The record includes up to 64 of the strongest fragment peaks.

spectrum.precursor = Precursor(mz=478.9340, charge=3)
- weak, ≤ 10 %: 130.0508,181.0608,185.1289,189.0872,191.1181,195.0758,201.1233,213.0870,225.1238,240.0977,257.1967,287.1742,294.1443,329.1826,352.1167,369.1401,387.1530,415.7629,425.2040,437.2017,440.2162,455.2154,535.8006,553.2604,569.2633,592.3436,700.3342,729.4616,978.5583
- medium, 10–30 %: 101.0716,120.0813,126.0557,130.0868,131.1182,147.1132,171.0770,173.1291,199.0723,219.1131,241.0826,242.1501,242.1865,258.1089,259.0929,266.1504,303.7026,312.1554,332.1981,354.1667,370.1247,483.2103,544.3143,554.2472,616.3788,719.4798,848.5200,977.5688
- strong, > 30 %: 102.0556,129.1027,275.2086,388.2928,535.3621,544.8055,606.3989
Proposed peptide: ESLQEEIAFLKK (99%)
Elemental formula: C65H107N15O21
Monoisotopic mass: 1433.7766 Da
Share of listed intensity explained: 78%
Bonds covered: 8 of 11
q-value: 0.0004
Source protein: Vimentin (VIM, P08670)
Protein positions: 225-236
Species: Homo sapiens
Stretches of unproven order: E1-Q4
Identified fragments:
y1-H2O	129.1027
y5	606.3989
y9-NH3 2+	544.8055
y4	535.3621
y2	275.2086
a1	102.0556
y3	388.2928
internal LK	242.1865
y6	719.4798
internal SL-CO	173.1291
internal EE-H2O	241.0826
y1	147.1132
immonium F	120.0813
y9-H2O 2+	544.3143
internal AF	219.1131
internal LQ	242.1501
y1-NH3	130.0868
internal QE	258.1089
internal IAF	332.1981
b2-H2O	199.0723
immonium Q	101.0716
y8	977.5688
internal EE	259.0929
b3-H2O	312.1554
y7	848.5200
y5 2+	303.7026
y2-H2O	257.1967
internal SL	201.1233
y7-H2O 2+	415.7629
internal QE-H2O	240.0977
internal SLQ	329.1826
internal QEE-H2O	369.1401
internal AF-CO	191.1181
internal IA	185.1289
internal QEE	387.1530
b5-H2O	569.2633
b4-H2O	440.2162
a2	189.0872

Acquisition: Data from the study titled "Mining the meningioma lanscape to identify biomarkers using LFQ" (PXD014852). The sample analysed here came from Homo sapiens. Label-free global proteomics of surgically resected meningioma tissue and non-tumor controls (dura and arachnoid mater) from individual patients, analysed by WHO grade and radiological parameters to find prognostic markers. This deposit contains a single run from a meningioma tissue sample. Digestion: trypsin. Instrument: Q Exactive, HCD.